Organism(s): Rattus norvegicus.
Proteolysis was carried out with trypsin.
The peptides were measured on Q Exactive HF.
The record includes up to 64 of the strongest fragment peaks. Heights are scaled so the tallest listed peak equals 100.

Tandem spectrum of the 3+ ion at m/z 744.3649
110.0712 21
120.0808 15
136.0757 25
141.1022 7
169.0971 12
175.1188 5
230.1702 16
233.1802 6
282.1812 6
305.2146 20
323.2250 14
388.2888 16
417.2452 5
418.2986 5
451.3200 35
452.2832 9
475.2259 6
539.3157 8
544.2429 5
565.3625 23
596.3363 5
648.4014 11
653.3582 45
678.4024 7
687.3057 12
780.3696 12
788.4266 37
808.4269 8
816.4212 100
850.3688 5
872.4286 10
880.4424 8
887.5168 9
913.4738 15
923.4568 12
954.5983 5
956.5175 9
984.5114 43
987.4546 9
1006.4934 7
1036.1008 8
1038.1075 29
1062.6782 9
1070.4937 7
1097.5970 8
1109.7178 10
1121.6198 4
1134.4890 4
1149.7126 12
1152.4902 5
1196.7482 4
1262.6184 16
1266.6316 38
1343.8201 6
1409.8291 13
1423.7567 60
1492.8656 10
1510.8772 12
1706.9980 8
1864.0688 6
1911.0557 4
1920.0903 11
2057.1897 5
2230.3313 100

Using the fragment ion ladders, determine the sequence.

From precursor m/z 744.3649 and charge 3+, the neutral mass comes to 2230.073 Da.

y series, C-terminal end first, starting from the mass of water plus a proton (19.018):
y1 451.3200: +432.3022 = K(+304.21)
y2 565.3625: +114.0425 = N
y4 872.4286: +307.0661 = perhaps C(+57.02) + M(+15.99) (order unknown)
y5 987.4546: +115.0260 = D
y6 1134.4890: +147.0344 = M(+15.99)
Step from the final y ion to the whole peptide (MH+): 1096.59 = a stretch that the mass alone does not identify

With a proton (1.007) as the starting point, the b ladder from the N-terminus reads:
b1 452.2832: +451.2759 = F with the terminal +304.21
b2 539.3157: +87.0325 = S
b3 596.3363: +57.0206 = G
b4 653.3582: +57.0219 = G
b5 816.4212: +163.0630 = Y
b6 913.4738: +97.0526 = P
b7 984.5114: +71.0376 = A
b8 1097.5970: +113.0856 = L/I

Putting the steps together: [TMTpro]-FSGGYPALM[Oxidation]D<307.0661>NK[TMTpro]. This is not a full sequence. L stands for leucine or isoleucine, which have the same mass.

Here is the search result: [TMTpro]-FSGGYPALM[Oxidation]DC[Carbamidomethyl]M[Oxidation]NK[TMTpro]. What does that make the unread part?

307.0661 = C[Carbamidomethyl]M[Oxidation] (calculated 307.066)
The peptide's calculated mass is 2230.072 Da.

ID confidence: 0.99
Fragment annotation:
mz,ion
120.0808,imm F
136.0757,imm Y
282.1812,int PAL
305.2146,whole tag
451.3200,y1+
452.2832,b1+
539.3157,b2+
544.2429,int PALM[Oxidation]D
565.3625,y2+
596.3363,b3+
648.4014,y3-CH4SO+
653.3582,b4+
788.4266,a5+
808.4269,y4-CH4SO+
816.4212,b5+
872.4286,y4+
913.4738,b6+
923.4568,y5-CH4SO+
956.5175,a7+
984.5114,b7+
987.4546,y5+
1070.4937,y6-CH4SO+
1097.5970,b8+
1134.4890,y6+